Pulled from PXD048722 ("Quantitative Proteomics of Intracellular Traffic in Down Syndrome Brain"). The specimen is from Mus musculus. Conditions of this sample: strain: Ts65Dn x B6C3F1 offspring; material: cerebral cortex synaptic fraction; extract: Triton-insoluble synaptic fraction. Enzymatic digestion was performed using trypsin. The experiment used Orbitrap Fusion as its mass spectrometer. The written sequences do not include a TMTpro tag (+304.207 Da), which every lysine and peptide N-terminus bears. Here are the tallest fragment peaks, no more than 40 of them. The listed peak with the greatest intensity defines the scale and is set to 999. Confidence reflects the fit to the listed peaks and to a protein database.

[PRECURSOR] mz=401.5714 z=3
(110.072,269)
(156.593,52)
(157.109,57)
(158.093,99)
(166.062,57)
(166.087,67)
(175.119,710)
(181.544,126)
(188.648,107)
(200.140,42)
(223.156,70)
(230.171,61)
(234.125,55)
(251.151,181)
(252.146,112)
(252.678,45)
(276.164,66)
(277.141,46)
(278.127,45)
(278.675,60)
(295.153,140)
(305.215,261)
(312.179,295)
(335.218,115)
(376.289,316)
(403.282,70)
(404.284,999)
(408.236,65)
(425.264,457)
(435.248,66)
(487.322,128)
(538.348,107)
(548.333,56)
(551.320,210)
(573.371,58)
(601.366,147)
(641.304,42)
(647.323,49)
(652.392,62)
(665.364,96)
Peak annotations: {"110.072": "immonium H", "156.593": "y2++", "157.109": "y1-H2O", "158.093": "y1-NH3", "175.119": "y1", "223.156": "int(LH-CO)", "251.151": "int(LH)", "295.153": "y2-NH3", "305.215": "cleaved tag", "312.179": "y2", "376.289": "a1", "404.284": "b1", "408.236": "y3-NH3", "425.264": "y3", "487.322": "b2-CH4SO", "538.348": "y4", "551.320": "b2", "601.366": "b3-CH4SO", "652.392": "y5", "665.364": "b3"}
Best candidate: VM(+15.99)NILHR - almost certain
Mods: oxidation on M2
Formula: C46[13C]7H92N14[15N]2O13S
Precursor mass error: -0.2 ppm
Bond coverage: 6 of 6
Taxon: Mus musculus
Neutral mass: 1201.692 Da
Order not shown by the fragments: none